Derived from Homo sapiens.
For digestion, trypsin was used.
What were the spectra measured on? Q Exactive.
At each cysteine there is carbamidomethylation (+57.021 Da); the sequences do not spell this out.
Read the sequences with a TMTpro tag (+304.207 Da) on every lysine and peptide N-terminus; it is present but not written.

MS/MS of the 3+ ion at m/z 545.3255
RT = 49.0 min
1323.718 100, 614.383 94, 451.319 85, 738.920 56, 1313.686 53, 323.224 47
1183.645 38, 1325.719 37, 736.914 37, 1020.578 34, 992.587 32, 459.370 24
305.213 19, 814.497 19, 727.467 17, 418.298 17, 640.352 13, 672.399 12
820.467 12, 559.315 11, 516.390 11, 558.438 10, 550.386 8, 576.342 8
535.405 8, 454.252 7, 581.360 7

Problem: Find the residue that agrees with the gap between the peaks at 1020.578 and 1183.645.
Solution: Taking the difference yields 163.067, in agreement with tyrosine (Y), residue mass 163.063.

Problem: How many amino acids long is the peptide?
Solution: Residues: 8.

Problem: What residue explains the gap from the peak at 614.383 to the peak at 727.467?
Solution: The peaks are 113.084 apart, matching leucine or isoleucine (L/I) with residue mass 113.084.

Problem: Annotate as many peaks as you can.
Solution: 451.319: y1 +K | 614.383: y2 +Y | 727.467: y3 +I | 814.497: y4 +S | 576.342: b2 +RD | 820.467: b4 +IM | 454.252: b5++ +S | 1020.578: b6 +I | 1183.645: b7 +Y | 559.315: b2-NH3 | 672.399: b3-NH3 | 992.587: a6 | 305.213: cleaved tag

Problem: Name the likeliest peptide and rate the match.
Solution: RDIMSIYK (prob. 0.99)

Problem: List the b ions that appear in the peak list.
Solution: b2, b4, b5, b6 and b7.

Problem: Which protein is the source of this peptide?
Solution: Ubiquitin-conjugating enzyme E2 Z (UBE2Z, Q9H832), residues 106 to 113.